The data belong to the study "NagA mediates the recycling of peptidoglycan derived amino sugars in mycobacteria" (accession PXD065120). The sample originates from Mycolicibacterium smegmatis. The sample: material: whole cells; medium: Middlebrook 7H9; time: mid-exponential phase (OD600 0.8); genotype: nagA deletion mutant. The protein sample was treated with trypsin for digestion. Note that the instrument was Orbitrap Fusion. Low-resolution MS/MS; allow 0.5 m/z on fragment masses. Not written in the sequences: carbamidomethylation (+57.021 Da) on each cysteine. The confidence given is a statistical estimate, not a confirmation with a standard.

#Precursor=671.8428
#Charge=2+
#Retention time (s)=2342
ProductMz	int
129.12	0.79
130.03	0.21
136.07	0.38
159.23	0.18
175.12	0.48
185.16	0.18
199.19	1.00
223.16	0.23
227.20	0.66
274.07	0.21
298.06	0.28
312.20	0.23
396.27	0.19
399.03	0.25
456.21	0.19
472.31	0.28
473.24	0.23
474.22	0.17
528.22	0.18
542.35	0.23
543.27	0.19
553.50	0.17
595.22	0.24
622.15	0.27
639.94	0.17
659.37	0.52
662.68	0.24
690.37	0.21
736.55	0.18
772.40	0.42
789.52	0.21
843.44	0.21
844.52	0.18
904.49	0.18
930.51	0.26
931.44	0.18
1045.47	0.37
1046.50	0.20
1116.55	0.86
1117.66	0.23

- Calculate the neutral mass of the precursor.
  Evaluating 2 × (m/z − 1.00728) gives 1341.671 Da.

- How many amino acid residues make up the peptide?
  Peptide length = 12 residues.

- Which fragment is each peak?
  175.12 y1 +R; 312.20 y2 +H; 528.22 y4 +ES; 659.37 y5 +M; 772.40 y6 +I; 843.44 y7 +A; 930.51 y8 +S; 1045.47 y9 +D; 1116.55 y10 +A; 227.20 b2 +LL; 396.27 b4-NH3; 199.19 a2; 472.31 a5; 662.68 prec-H2O²⁺; 931.44 y8 iso1; 1046.50 y9 iso1; 1117.66 y10 iso1

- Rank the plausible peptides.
  LLADSAIMESHR (confident)

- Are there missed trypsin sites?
  The peptide contains none.

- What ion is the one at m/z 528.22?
  That's y4 at m/z 528.22, in other words the last 4 residues (ESHR), charge 1+.

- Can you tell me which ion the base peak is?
  Ion: a2. m/z: 199.19. Corresponds to the first 2 residues (LL), charge 1+, minus CO.